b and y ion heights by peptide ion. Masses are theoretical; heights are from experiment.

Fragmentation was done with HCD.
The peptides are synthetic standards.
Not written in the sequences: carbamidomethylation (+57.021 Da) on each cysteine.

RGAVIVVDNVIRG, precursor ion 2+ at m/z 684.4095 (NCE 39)
-----
232.140|12 y2;
285.167|4 b3;
298.698|9 b6(2+);
345.224|8 y3;
348.232|5 b7(2+);
384.235|8 b4;
405.745|4 b8(2+);
444.293|5 y4;
497.319|21 b5;
512.301|4 b10(2+);
558.336|100 y5;
596.388|35 b6;
646.893|9 b12(2+);
673.363|12 y6;
695.456|12 b7;
772.431|16 y7;
810.483|84 b8;
871.500|23 y8;
924.526|48 b9;
984.584|25 y9;
1023.595|16 b10;
1083.652|8 y10;
1136.679|6 b11;
1154.689|11 y11;
1211.711|19 y12
-----

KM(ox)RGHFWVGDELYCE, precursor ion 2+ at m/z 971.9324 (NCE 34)
-----
148.060|12 y1;
308.091|100 y2;
471.154|19 y3;
480.237|12 b7(2+);
529.771|6 b8(2+);
615.795|29 b10(2+);
626.319|16 b5;
680.317|41 b11(2+);
736.859|16 b12(2+);
773.388|8 b6;
818.390|7 b13(2+);
959.467|9 b7
-----

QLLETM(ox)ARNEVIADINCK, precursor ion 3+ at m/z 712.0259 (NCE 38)
-----
147.113|35 y1;
242.150|21 b2;
307.143|100 y2;
355.234|8 b3;
421.186|56 y3;
534.270|42 y4;
649.297|20 y5;
720.334|37 y6;
775.377|3 y13(2+);
833.419|20 y7;
932.487|4 y8;
1061.530|8 y9;
1202.583|4 b10
-----

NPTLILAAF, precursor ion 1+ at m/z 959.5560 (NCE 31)
-----
166.086|4 y1;
212.103|44 b2;
313.151|37 b3;
426.235|95 b4;
539.319|100 b5;
652.403|34 b6;
723.440|24 b7;
794.477|5 b8
-----

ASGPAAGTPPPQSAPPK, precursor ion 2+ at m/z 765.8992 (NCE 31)
-----
147.113|1 y1;
159.076|1 b2;
216.098|1 b3;
244.166|5 y2;
313.151|6 b4;
341.218|36 y3;
384.188|11 b5;
412.255|3 y4;
455.225|10 b6;
459.756|3 y9(2+);
499.287|3 y5;
512.246|3 b7;
613.294|6 b8;
658.354|1 y14(2+);
710.347|1 b9;
724.399|7 y7;
807.400|1 b10;
821.452|16 y8;
918.504|100 y9;
1019.552|9 y10;
1032.511|1 b12;
1076.573|29 y11;
1147.611|11 y12;
1190.580|1 b14;
1218.648|2 y13
-----

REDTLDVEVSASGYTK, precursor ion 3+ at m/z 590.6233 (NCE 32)
-----
147.113|7 y1;
201.093|6 b3(2+);
248.160|11 y2;
286.151|1 b2;
308.158|1 b5(2+);
357.177|1 y7(2+);
365.672|2 b6(2+);
401.178|5 b3;
406.711|1 y8(2+);
411.224|6 y3;
415.206|1 b7(2+);
468.245|10 y4;
479.727|4 b8(2+);
502.226|11 b4;
555.277|26 y5;
572.778|1 b10(2+);
615.310|13 b5;
626.314|23 y6;
713.346|68 y7;
730.337|100 b6;
812.415|35 y8;
829.405|35 b7;
941.457|14 y9;
958.448|60 b8;
1057.516|2 b9
-----

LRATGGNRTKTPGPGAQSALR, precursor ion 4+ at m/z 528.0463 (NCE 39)
-----
175.119|100 y1;
250.153|2 b5(2+);
270.192|7 b2;
278.664|7 b6(2+);
288.203|14 y2;
359.240|13 y3;
400.225|43 y8(2+);
413.736|7 b8(2+);
437.581|3 b13(3+);
442.277|4 b4;
446.272|53 y4;
464.260|13 b9(2+);
477.262|7 y10(2+);
499.299|12 b5;
555.304|8 b17(3+);
556.320|14 b6;
574.331|29 y5;
578.831|7 b11(2+);
645.368|20 y6;
645.689|4 b20(3+);
655.868|35 b13(2+);
702.389|50 y7;
720.408|6 y14(2+);
732.905|10 b15(2+);
768.424|6 b16(2+);
799.442|12 y8;
856.464|11 y9
-----

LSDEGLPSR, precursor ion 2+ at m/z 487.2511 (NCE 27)
-----
175.119|5 y1;
201.123|51 b2;
236.648|1 y4(2+);
262.151|4 y2;
316.150|16 b3;
329.680|1 y6(2+);
359.204|100 y3;
387.193|4 y7(2+);
430.709|3 y8(2+);
445.193|7 b4;
472.288|14 y4;
502.214|9 b5;
529.309|84 y5;
615.298|4 b6;
658.352|37 y6;
712.351|1 b7;
773.379|89 y7;
860.411|67 y8
-----

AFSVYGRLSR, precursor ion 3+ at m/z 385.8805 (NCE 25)
-----
175.119|2 y1;
219.113|4 b2;
262.151|1 y2;
266.172|1 y4(2+);
294.682|1 y5(2+);
306.145|1 b3;
375.235|1 y3;
376.214|7 y6(2+);
425.748|7 y7(2+);
469.264|100 y8(2+);
542.799|14 y9(2+);
588.358|1 y5;
751.421|1 y6
-----